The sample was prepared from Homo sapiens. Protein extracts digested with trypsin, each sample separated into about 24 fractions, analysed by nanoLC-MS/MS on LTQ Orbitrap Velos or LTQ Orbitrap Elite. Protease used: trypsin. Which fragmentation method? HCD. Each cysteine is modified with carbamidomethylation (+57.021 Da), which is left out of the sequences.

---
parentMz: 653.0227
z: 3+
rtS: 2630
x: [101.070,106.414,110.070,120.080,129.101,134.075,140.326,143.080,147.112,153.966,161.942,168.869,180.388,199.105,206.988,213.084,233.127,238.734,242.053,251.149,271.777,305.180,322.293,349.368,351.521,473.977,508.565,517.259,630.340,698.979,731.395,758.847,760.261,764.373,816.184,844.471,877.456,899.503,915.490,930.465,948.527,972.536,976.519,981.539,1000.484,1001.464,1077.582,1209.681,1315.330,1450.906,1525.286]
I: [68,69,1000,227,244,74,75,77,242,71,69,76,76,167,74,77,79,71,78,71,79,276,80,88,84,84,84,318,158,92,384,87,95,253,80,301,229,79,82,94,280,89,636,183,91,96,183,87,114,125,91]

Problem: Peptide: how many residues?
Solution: Its length is 17 residues.

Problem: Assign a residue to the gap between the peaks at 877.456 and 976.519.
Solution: The gap amounts to 99.063; the matching residue is valine (V) at residue mass 99.068.

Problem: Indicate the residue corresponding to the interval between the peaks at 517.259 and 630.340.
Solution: The residue mass of leucine or isoleucine (L/I) is 113.084, which matches the gap of 113.081.

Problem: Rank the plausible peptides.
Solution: FPRYAEIVHLTLPDGTK
Est. probability: 99%

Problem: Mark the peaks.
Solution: H immonium = 110.070, F immonium = 120.080, y1-H2O = 129.101, y1 = 147.112, PD internal = 213.084, HL internal = 251.149, y3 = 305.180, y5 = 517.259, y6 = 630.340, y7 = 731.395, b6 = 764.373, y8 = 844.471, b7 = 877.456, a8 = 948.527, b8 = 976.519, y9 = 981.539

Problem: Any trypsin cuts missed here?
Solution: Missed after R3; count 1.

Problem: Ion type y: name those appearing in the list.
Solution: y1, y3, y5, y6, y7, y8 and y9.

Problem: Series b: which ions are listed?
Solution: b6, b7 and b8.